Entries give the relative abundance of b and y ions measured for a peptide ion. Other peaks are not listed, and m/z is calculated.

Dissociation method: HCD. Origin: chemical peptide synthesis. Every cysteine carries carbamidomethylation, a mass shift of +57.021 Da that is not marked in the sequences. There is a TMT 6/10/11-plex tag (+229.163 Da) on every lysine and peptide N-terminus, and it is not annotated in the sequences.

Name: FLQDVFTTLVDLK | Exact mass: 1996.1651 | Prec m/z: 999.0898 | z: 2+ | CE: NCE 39
1508.820  7.0 <b11>
1393.793  2.0 <b10>
1379.798  3.0 <y10>
1294.724  3.0 <b9>
1264.771  8.0 <y9>
1181.640  7.0 <b8>
1165.703  14.0 <y8>
1080.593  9.0 <b7>
1018.635  9.0 <y7>
979.545  21.0 <b6>
917.587  11.0 <y6>
832.477  32.0 <b5>
816.539  12.0 <y5>
733.408  100.0 <b4>
703.455  21.0 <y4>
618.381  22.0 <b3>
604.387  27.0 <y3>
490.323  27.0 <b2>
489.360  96.0 <y2>
377.239  50.0 <b1>
376.276  61.0 <y1>

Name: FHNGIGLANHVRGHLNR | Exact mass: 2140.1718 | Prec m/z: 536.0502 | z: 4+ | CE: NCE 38
1153.632  3.0 <b9>
814.448  8.0 <y15 2+>
798.446  5.0 <b5>
757.427  11.0 <y14 2+>
728.916  5.0 <y13 2+>
685.362  28.0 <b4>
672.374  58.0 <y12 2+>
643.863  10.0 <y11 2+>
628.340  14.0 <b3>
596.326  33.0 <y5>
587.321  27.0 <y10 2+>
577.319  3.0 <b9 2+>
551.802  10.0 <y9 2+>
539.305  10.0 <y4>
520.298  3.0 <b8 2+>
514.298  97.0 <b2>
494.781  10.0 <y8 2+>
428.237  6.0 <b6 2+>
426.252  6.0 <y7 2+>
402.246  12.0 <y3>
377.239  100.0 <b1>
376.717  7.0 <y6 2+>
368.204  5.0 <y9 3+>
343.185  95.0 <b4 2+>
314.674  92.0 <b3 2+>
289.162  16.0 <y2>
257.652  54.0 <b2 2+>
175.119  84.0 <y1>

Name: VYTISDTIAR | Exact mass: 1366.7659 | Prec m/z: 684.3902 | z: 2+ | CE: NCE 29
1193.661  19.0 <b9>
1122.624  12.0 <b8>
1039.542  65.0 <y9>
1009.540  20.0 <b7>
908.493  86.0 <b6>
876.479  19.0 <y8>
793.466  6.0 <b5>
775.431  7.0 <y7>
706.434  15.0 <b4>
593.350  14.0 <b3>
492.302  15.0 <b2>
460.288  100.0 <y4>
359.240  2.0 <y3>
329.239  51.0 <b1>
246.156  2.0 <y2>
175.119  32.0 <y1>

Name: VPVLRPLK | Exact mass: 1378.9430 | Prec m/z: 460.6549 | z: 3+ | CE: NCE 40
1051.719  14.0 <y7>
954.666  1.0 <y6>
855.598  1.0 <y5>
742.514  1.0 <y4>
638.444  14.0 <b4>
586.413  93.0 <y3>
526.363  92.0 <y7 2+>
525.360  55.0 <b3>
502.845  2.0 <b7 2+>
489.360  29.0 <y2>
477.837  3.0 <y6 2+>
446.303  1.0 <b6 2+>
428.303  5.0 <y5 2+>
426.291  11.0 <b2>
397.776  13.0 <b5 2+>
376.276  53.0 <y1>
371.760  2.0 <y4 2+>
329.239  100.0 <b1>
293.710  9.0 <y3 2+>

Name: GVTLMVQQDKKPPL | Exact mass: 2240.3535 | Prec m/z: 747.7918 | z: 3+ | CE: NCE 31
1201.645  25.0 <b9>
1007.110  18.8 <b12 2+>
958.559  37.5 <b7>
928.558  12.5 <y12 2+>
830.501  12.5 <b6>
821.492  6.2 <y10 2+>
779.955  12.5 <b10 2+>
731.432  25.0 <b5>
706.437  12.5 <y8 2+>
683.465  12.5 <y4>
642.408  6.2 <y7 2+>
600.392  12.5 <b4>
520.865  100.0 <y5 2+>
487.308  6.2 <b3>
386.260  12.5 <b2>
326.207  56.2 <y3>
229.155  25.0 <y2>

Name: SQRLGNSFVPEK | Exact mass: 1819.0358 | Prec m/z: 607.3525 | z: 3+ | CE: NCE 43
1219.688  3.0 <y9>
1218.679  4.0 <b9>
1119.611  8.0 <b8>
972.542  8.0 <b7>
885.510  3.0 <b6>
771.467  6.0 <b5>
701.440  10.0 <y4>
688.398  2.0 <y10 2+>
610.348  6.0 <y9 2+>
609.843  7.0 <b9 2+>
602.371  100.0 <y3>
601.362  7.0 <b3>
560.309  21.0 <b8 2+>
505.318  34.0 <y2>
486.775  35.0 <b7 2+>
445.261  20.0 <b2>
443.259  9.0 <b6 2+>
376.276  89.0 <y1>
317.202  19.0 <b1>
301.689  15.0 <y3 2+>
301.185  7.0 <b3 2+>

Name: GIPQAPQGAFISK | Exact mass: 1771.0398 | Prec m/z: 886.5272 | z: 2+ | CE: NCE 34
1372.779  53.0 <y11>
1309.747  4.0 <b11>
1275.726  2.0 <y10>
1196.662  4.0 <b10>
1147.667  14.0 <y9>
1076.630  55.0 <y8>
1049.594  3.0 <b9>
979.577  4.0 <y7>
978.557  2.0 <b8>
921.536  3.0 <b7>
851.519  15.0 <y6>
794.497  4.0 <y5>
743.435  2.0 <y12 2+>
723.460  12.0 <y4>
696.424  34.0 <b5>
686.893  18.0 <y11 2+>
625.387  24.0 <b4>
576.392  12.0 <y3>
574.337  5.0 <y9 2+>
538.819  9.0 <y8 2+>
463.308  24.0 <y2>
400.276  100.0 <b2>
376.276  15.0 <y1>
287.192  26.0 <b1>